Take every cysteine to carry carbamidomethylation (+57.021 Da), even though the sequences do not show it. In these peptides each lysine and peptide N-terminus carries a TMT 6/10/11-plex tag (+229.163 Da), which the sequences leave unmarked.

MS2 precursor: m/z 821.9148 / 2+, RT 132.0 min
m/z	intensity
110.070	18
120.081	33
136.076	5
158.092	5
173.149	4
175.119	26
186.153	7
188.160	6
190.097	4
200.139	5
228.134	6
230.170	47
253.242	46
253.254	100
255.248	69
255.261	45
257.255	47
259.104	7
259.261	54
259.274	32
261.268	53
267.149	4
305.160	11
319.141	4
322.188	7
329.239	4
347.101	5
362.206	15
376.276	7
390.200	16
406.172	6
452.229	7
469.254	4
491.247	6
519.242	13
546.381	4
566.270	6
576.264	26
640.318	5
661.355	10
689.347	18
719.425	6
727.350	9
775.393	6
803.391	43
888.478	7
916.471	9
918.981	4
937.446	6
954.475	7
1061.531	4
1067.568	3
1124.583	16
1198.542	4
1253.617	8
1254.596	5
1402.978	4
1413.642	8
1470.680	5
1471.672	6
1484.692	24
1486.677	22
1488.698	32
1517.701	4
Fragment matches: 175.12 y(1) +R; 322.19 y(2) +F; 469.25 y(3) +F; 640.32 y(5) +GN; 727.35 y(6) +S; 954.48 y(8) +NI; 1067.57 y(9) +I; 1124.58 y(10) +G; 1253.62 y(11) +E; 390.20 b(1) +C; 519.24 b(2) +E; 576.26 b(3) +G; 689.35 b(4) +I; 803.39 b(5) +N; 916.47 b(6) +I; 158.09 y(1)-NH3; 305.16 y(2)-NH3; 452.23 y(3)-NH3; 566.27 y(4)-NH3; 937.45 y(8)-NH3; 362.21 a(1); 491.25 a(2); 661.36 a(4); 775.39 a(5); 888.48 a(6); 259.10 int SGN; 319.14 int GNF; 406.17 int SGNF; 120.08 imm(F); 230.17 cleaved tag
Best candidate: CEGINISGNFFR - 99%
Molecular formula: C69[13C]4H112N19[15N]O21S
Error: +0.9 ppm
Explained intensity: 37%
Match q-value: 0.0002
From protein: Large ribosomal subunit protein uL13 (MGAL_10B071448, A0A8B6G7J5)
Taxon: Mytilus galloprovincialis
Neutral mass: 1641.815 Da
Order not fixed by the main ion series: G8-N9

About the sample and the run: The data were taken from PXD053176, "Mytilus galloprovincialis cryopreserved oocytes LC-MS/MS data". Sample species: Mytilus galloprovincialis. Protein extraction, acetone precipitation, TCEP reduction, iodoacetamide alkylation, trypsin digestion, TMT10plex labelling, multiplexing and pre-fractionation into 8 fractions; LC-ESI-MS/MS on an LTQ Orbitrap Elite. Sample details: material: oocytes; multiplexed conditions: seawater control, DMSO 1.5 M, ethylene glycol 1.5 M, each cryoprotectant with flash freezing or monitored slow freezing; fraction: 6. Proteolytic enzyme: trypsin. Acquisition was done on LTQ Orbitrap Elite.